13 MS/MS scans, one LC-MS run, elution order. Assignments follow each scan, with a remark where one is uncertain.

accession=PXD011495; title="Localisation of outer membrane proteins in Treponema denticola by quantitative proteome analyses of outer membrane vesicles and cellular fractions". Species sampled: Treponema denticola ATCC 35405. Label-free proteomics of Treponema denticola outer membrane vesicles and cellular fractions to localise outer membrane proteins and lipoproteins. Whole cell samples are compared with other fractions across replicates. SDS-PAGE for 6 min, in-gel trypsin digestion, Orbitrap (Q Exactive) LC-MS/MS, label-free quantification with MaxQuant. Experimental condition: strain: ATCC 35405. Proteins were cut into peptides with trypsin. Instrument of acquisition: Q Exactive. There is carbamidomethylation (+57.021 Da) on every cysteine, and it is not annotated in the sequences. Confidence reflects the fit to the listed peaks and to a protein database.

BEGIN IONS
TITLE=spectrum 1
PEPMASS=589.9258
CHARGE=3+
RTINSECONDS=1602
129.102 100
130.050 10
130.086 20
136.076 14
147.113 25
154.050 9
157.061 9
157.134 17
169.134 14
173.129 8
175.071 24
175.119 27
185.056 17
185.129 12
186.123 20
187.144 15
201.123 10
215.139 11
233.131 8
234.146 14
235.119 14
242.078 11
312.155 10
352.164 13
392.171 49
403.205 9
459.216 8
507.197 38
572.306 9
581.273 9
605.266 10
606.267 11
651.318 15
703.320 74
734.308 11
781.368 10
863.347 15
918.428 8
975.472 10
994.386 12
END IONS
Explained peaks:
175.119: y1
392.171: y3
507.197: y4
606.267: y5
703.320: y6
352.164: y6++
975.472: y9
581.273: y11++
185.056: b2-H2O
242.078: b3-H2O
175.071: a2
312.155: int PVN[Deamidated]
Match: DSGSM[Oxidation]IDASGKPVN[Deamidated]GCR
Estimated confidence: very likely
Mods: oxidation on M5 and deamidation on N14
Formula: C68H114N22O29S2
Calculated mass: 1766.7563 Da
Explained intensity: 40%
From protein: Uncharacterized protein (TDE_2779, Q73IZ8)

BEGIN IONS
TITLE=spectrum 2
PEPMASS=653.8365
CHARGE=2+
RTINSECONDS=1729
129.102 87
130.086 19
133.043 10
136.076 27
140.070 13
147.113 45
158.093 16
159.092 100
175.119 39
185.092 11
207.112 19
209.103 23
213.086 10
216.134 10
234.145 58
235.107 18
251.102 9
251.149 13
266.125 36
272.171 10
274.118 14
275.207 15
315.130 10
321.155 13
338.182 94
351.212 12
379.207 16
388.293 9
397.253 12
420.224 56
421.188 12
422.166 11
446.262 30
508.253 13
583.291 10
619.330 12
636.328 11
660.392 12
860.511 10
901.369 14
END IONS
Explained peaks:
147.113: y1
275.207: y2
388.293: y3
660.392: y5
860.511: y7
129.102: y1-H2O
130.086: y1-NH3
213.086: b2-NH3
901.369: b8-H2O
133.043: C(cam) immonium
Match: QTGCTVE[Methyl]ELKK
Estimated confidence: long shot
Not ruled out: QTGCTVEE[Methyl]LKK (long shot)
The fragments leave the site open.

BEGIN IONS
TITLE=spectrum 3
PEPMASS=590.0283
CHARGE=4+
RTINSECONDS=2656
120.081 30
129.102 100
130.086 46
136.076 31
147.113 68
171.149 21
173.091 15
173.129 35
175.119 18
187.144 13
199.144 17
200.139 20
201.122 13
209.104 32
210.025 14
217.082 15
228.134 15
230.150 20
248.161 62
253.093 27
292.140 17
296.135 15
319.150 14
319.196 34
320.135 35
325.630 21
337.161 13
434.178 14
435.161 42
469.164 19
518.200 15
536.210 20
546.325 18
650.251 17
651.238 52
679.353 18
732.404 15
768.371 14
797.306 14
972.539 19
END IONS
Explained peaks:
147.113: y1
248.161: y2
319.196: y3
546.325: y5
337.161: b3
797.306: b7
129.102: y1-H2O
130.086: y1-NH3
230.150: y2-H2O
972.539: y9-CH4SO
319.150: b3-H2O
320.135: b3-NH3
434.178: b4-H2O
435.161: b4-NH3
536.210: b5-NH3
650.251: b6-H2O
651.238: b6-NH3
325.630: b6-H2O++
173.091: int AT
173.129: int LS-CO
200.139: int NL-CO
201.122: int LS
209.104: int AH
217.082: int DT
228.134: int NL
253.093: int HD
296.135: int SAH
Match: QAHDTDENLSAHTM[Oxidation]LENLATK via the M+2 peak
Estimated confidence: very likely
Mods: oxidation on M14
Formula: C96H155N29O38S
Calculated mass: 2354.0809 Da
Explained intensity: 77%
From protein: Glycine reductase complex protein GrdC (grdC, Q73R51)

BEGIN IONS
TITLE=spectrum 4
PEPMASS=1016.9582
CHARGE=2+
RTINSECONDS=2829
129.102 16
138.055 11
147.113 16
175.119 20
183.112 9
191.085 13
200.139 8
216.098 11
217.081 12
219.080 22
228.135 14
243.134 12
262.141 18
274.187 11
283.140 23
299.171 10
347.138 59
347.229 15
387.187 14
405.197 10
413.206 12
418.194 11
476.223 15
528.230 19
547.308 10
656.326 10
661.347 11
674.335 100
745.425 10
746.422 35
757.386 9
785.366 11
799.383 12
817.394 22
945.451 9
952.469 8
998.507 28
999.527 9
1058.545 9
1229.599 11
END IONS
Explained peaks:
147.113: y1
262.141: y2
405.197: y3
674.335: y6
817.394: y7
945.451: y8
1058.545: y9
1229.599: y11
219.080: b2
347.138: b3
129.102: y1-H2O
387.187: y3-H2O
656.326: y6-H2O
799.383: y7-H2O
283.140: b3-CH4SO
191.085: a2
200.139: int QV-CO
228.135: int QV
299.171: int AQV
528.230: int PTAE[Methyl]D
Match: M[Oxidation]AQVDDQGNLQE[Methyl]PTAE[Methyl]DK
Estimated confidence: very likely
Mods: oxidation on M1, methylation on E12 and methylation on E16
Formula: C82H133N23O35S
Calculated mass: 2031.9055 Da
Explained intensity: 60%
From protein: Flagellar filament outer layer protein (flaA, Q73M00)

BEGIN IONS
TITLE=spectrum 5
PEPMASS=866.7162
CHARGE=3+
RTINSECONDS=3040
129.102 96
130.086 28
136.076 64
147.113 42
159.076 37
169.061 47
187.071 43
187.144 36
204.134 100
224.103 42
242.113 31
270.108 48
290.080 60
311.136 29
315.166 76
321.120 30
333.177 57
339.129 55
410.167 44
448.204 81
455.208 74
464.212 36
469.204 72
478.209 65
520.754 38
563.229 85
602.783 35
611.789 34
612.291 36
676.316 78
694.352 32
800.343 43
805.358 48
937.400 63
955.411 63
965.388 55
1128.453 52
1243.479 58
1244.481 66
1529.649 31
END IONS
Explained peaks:
147.113: y1
204.134: y2
333.177: y3
448.204: y4
563.229: y5
676.316: y6
805.358: y7
965.388: y8
1128.453: y9
1243.479: y10
187.071: b2
955.411: b9
478.209: b9++
129.102: y1-H2O
130.086: y1-NH3
315.166: y3-H2O
169.061: b2-H2O
270.108: b3-H2O
800.343: b8-H2O
937.400: b9-H2O
469.204: b9-H2O++
611.789: b12-H2O++
159.076: a2
290.080: int CE
136.076: Y immonium
612.291: b12-H2O++ iso1
1244.481: y10 iso1
Match: EGTSAEKDHIATIDYCELDDEGK via the M+2 peak
Estimated confidence: near certain
Mods: only the fixed ones
Formula: C107H166N28O45S
Calculated mass: 2595.1283 Da
Explained intensity: 76%
From protein: Trigger factor (tig, Q73M39)

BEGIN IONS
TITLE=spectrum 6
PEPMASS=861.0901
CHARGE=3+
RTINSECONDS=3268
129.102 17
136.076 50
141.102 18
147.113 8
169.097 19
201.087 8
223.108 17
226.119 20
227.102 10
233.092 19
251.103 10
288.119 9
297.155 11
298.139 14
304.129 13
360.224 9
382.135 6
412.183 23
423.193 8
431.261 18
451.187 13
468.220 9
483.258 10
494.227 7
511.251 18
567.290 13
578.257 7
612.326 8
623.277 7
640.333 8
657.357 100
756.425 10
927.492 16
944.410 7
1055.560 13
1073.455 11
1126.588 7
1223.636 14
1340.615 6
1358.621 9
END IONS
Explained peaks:
147.113: y1
360.224: y3
431.261: y4
657.357: y6
756.425: y7
927.492: y9
1126.588: y12
1223.636: y13
612.326: y13++
251.103: b2
451.187: b4
944.410: b8
1073.455: b9
1358.621: b12
129.102: y1-H2O
640.333: y6-NH3
233.092: b2-H2O
304.129: b3-H2O
1340.615: b12-H2O
223.108: a2
141.102: int AP-CO
169.097: int AP
201.087: int AE
226.119: int PAG
227.102: int PE
288.119: int SAE
297.155: int APAG
298.139: int PEA
382.135: int N[Deamidated]HE
412.183: int PEAN
468.220: int PAGAGN
511.251: int PEANV
136.076: Y immonium
Match: YSAELQN[Deamidated]HEITAPAGAGNVPEANVK
Estimated confidence: likely
Not ruled out: YSAELQ[Deamidated]NHEITAPAGAGNVPEANVK (long shot)
The fragments leave the site open.
From protein: Glycine reductase complex protein GrdC (grdC, Q73R51)

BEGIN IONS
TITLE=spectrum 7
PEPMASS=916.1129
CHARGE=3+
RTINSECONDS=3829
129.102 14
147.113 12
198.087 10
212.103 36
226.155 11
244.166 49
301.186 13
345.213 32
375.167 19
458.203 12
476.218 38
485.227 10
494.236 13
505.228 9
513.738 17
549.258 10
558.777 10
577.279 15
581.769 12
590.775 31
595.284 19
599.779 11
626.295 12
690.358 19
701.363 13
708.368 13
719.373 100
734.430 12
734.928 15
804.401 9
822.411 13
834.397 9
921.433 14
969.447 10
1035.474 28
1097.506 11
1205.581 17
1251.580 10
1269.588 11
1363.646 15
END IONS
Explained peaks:
147.113: y1
244.166: y2
345.213: y3
719.373: y6
834.397: y7
921.433: y8
1035.474: y9
1205.581: y11
1363.646: y13
494.236: b4
595.284: b5
708.368: b6
822.411: b7
969.447: b8
485.227: b8++
513.738: b9++
1097.506: b10
549.258: b10++
599.779: b11++
1269.588: b12
1251.580: b24++
129.102: y1-H2O
226.155: y2-H2O
701.363: y6-H2O
577.279: b5-H2O
690.358: b6-H2O
804.401: b7-H2O
505.228: b9-NH3++
590.775: b11-H2O++
626.295: b12-H2O++
212.103: int PN
375.167: int INM[Oxidation]
476.218: int TINM[Oxidation]
Match: ENLHTINM[Oxidation]GATAIGTGINSDPNYTPK via the M+1 peak
Estimated confidence: near certain
Mods: oxidation on M8
Formula: C116H185N33O42S
Calculated mass: 2744.3076 Da
Explained intensity: 89%
From protein: Aspartate ammonia-lyase, putative (TDE_1993, Q73L72)

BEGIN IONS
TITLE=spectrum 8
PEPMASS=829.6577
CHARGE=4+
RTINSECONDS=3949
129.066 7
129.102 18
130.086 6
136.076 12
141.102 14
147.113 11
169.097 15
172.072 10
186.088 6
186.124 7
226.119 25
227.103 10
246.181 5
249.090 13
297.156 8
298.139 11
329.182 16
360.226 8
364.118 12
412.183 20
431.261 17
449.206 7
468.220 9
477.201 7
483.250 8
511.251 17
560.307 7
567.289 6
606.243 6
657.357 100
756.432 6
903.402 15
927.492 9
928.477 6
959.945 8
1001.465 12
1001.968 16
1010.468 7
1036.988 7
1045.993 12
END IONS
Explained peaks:
147.113: y1
246.181: y2
360.226: y3
431.261: y4
560.307: y5
657.357: y6
329.182: y6++
756.432: y7
927.492: y9
249.090: b2
364.118: b3
477.201: b4
606.243: b5
449.206: b7++
903.402: b15++
959.945: b16++
1010.468: b17++
1045.993: b18++
129.102: y1-H2O
130.086: y1-NH3
1001.465: b17-H2O++
1001.968: b17-NH3++
1036.988: b18-H2O++
129.066: int AG
141.102: int AP-CO
169.097: int AP
172.072: int GN
186.088: int AN
226.119: int PAG
227.103: int PE
297.156: int APAG
298.139: int PEA
412.183: int PEAN
468.220: int PAGAGN
511.251: int PEANV
136.076: Y immonium
Match: M[Oxidation]TDIEKYSAELQNHEITAPAGAGNVPEANVK via the M+2 peak
Estimated confidence: near certain
Mods: oxidation on M1
Formula: C141H225N39O51S
Calculated mass: 3312.5932 Da
Explained intensity: 95%
From protein: Glycine reductase complex protein GrdC (grdC, Q73R51)

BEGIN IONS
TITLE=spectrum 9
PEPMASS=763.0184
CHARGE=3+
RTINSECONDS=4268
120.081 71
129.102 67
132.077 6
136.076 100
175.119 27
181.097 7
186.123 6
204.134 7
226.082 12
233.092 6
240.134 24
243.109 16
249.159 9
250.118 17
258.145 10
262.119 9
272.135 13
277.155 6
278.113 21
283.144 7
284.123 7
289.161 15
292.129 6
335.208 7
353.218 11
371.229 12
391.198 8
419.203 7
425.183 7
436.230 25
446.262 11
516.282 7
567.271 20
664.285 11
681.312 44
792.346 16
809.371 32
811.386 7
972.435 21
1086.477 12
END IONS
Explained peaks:
175.119: y1
289.161: y2
436.230: y3
567.271: y4
681.312: y5
809.371: y6
972.435: y7
1086.477: y8
258.145: b2
371.229: b3
272.135: y2-NH3
419.203: y3-NH3
664.285: y5-NH3
792.346: y6-NH3
240.134: b2-H2O
353.218: b3-H2O
516.282: b4-H2O
243.109: int NQ
249.159: int LY-CO
250.118: int YN-CO
262.119: int FN
277.155: int LY
278.113: int YN
292.129: int YQ
391.198: int LYN
425.183: int NYF
120.081: F immonium
136.076: Y immonium
Match: EKLYNYFNQNYQNMFNR via the M+1 peak
Estimated confidence: near certain
Mods: none
Formula: C103H144N28O30S
Calculated mass: 2285.0324 Da
Explained intensity: 79%
From protein: Cytoplasmic filament protein A (cfpA, Q73PF7)

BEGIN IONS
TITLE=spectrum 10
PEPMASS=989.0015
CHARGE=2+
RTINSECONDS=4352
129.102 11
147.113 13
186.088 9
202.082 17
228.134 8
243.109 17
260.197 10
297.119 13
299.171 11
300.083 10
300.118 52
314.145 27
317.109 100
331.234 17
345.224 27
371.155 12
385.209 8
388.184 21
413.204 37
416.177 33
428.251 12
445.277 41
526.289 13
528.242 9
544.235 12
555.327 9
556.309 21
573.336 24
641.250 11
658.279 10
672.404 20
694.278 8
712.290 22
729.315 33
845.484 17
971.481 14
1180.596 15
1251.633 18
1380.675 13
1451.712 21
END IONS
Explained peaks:
345.224: y3
845.484: y8
1180.596: y11
1251.633: y12
1380.675: y13
1451.712: y14
300.118: b3
413.204: b4
526.289: b5
385.209: a4
317.109: int GSDG
Match: [Acetyl]-AGELLAEAGYDKLGSDGIR
Estimated confidence: long shot

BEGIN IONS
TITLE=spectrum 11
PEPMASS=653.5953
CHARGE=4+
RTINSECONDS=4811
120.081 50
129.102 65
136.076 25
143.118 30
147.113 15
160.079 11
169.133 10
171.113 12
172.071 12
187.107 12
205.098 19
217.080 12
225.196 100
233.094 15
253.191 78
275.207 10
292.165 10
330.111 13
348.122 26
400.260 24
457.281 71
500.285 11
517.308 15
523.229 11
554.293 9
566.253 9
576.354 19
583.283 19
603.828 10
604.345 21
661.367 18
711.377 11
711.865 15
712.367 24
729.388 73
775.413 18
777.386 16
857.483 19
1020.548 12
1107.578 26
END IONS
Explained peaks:
147.113: y1
275.207: y2
517.308: y4
729.388: y6
857.483: y7
1020.548: y8
1107.578: y9
554.293: y9++
603.828: y10++
711.865: y12++
777.386: y13++
253.191: b2
400.260: b3
457.281: b4
604.345: b5
661.367: b6
775.413: b7
129.102: y1-H2O
500.285: y4-NH3
711.377: y6-H2O
712.367: y6-NH3
225.196: a2
576.354: a5
143.118: int IG-CO
171.113: int IG
172.071: int GN
187.107: int VS
205.098: int FG
217.080: int TD
233.094: int MT
292.165: int YK
330.111: int MTD-H2O
348.122: int MTD
583.283: int PDQNK
120.081: F immonium
136.076: Y immonium
Match: [Delta:H(2)C(2)]-LLFGFGNIGIMTDVSYKPDQNKK
Estimated confidence: very likely
Mods: an acetaldehyde adduct on the N-terminus
Calculated mass: 2610.3516 Da
Explained intensity: 96%
From protein: Outer membrane protein beta-barrel domain-containing protein (TDE_2508, Q73JV3)

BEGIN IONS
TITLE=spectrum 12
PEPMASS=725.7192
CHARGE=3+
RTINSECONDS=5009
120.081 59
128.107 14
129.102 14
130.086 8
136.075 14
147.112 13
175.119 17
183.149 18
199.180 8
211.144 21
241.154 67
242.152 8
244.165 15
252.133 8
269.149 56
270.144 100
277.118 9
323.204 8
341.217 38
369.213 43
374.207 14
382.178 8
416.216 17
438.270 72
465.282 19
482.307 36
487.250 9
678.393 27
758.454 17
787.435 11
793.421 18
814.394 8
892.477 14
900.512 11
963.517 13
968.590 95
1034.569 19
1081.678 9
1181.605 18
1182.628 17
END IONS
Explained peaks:
147.112: y1
244.165: y2
341.217: y3
438.270: y4
787.435: y7
900.512: y8
814.394: b8
129.102: y1-H2O
130.086: y1-NH3
323.204: y3-H2O
120.081: F immonium
Match: TGENIDALFEAIITTFPPPK via the M+1 peak
Estimated confidence: very likely
Mods: none
Formula: C101H156N22O31
Calculated mass: 2173.1307 Da
Explained intensity: 26%
From protein: Elongation factor 4 (lepA, P60794)

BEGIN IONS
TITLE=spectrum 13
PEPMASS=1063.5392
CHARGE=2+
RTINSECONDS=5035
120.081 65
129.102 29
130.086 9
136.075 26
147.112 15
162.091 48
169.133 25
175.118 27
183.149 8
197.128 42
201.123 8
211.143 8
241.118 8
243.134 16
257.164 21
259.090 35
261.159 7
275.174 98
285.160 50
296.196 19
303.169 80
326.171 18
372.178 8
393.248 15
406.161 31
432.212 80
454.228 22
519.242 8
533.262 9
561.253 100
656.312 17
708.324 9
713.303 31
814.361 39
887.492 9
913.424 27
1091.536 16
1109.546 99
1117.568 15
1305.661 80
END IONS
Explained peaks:
147.112: y1
454.228: y4
713.303: y7
814.361: y8
913.424: y9
1109.546: y11
1305.661: y13
303.169: b2
432.212: b3
561.253: b4
708.324: b5
129.102: y1-H2O
130.086: y1-NH3
1091.536: y11-H2O
285.160: b2-H2O
162.091: a1
275.174: a2
533.262: a4
169.133: int PV-CO
183.149: int LP-CO
197.128: int PV
201.123: int VT
211.143: int LP
243.134: int LE
259.090: int EE
261.159: int FL
296.196: int VPV
372.178: int LEE
393.248: int PVPV
406.161: int EEF
519.242: int LEEF
120.081: F immonium
136.075: Y immonium
Match: [Acetyl]-FLEEFLPVPVVTGSDGSYK
Estimated confidence: very likely
Mods: acetylation on the N-terminus
Formula: C100H148N20O31
Calculated mass: 2125.0619 Da
Explained intensity: 91%
From protein: Probable glycine dehydrogenase (decarboxylating) subunit 2 (gcvPB, P62031)